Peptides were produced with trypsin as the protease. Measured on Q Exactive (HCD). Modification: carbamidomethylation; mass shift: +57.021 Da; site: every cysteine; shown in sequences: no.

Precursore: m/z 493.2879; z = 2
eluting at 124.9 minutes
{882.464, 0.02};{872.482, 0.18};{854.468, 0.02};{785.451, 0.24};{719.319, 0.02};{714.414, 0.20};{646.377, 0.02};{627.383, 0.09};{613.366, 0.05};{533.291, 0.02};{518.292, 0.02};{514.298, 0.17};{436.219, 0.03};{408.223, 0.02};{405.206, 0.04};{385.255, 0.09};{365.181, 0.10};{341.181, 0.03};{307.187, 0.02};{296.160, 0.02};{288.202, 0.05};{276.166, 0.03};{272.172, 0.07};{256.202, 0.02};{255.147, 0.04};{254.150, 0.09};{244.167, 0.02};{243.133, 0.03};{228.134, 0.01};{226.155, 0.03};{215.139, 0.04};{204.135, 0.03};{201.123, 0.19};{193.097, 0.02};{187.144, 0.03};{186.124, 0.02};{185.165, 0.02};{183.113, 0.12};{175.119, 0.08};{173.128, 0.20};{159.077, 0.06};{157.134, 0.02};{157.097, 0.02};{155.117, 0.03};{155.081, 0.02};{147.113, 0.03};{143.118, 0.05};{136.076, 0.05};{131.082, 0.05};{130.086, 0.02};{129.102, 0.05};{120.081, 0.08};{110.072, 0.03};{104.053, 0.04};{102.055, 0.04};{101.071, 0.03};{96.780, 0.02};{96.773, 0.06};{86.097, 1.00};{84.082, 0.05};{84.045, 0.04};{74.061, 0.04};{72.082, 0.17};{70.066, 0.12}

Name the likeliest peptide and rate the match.
LSASLELPR (prob. 0.99)

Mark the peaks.
y(1) +R 175.119, y(2) +P 272.172, y(3) +L 385.255, y(4) +E 514.298, y(5) +L 627.383, y(7) +AS 785.451, y(8) +S 872.482, b(2) +LS 201.123, y(2)-NH3 255.147, y(8)-H2O 854.468, b(2)-H2O 183.113, b(3)-H2O 254.150, b(4)-H2O 341.181, a(2) 173.128, a(3) 244.167, int. SA-CO 131.082, int. SA 159.077, int. LE-CO 215.139, int. LE 243.133, immonium P 70.066, immonium E-H2O 84.045, immonium L/I 86.097, immonium E 102.055

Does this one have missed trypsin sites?
There are none.

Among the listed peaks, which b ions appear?
b2.

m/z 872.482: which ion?
At m/z 872.482 the ion is y(8), which denotes the last 8 residues (SASLELPR), charge 1+.

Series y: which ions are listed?
y1, y2, y3, y4, y5, y7 and y8.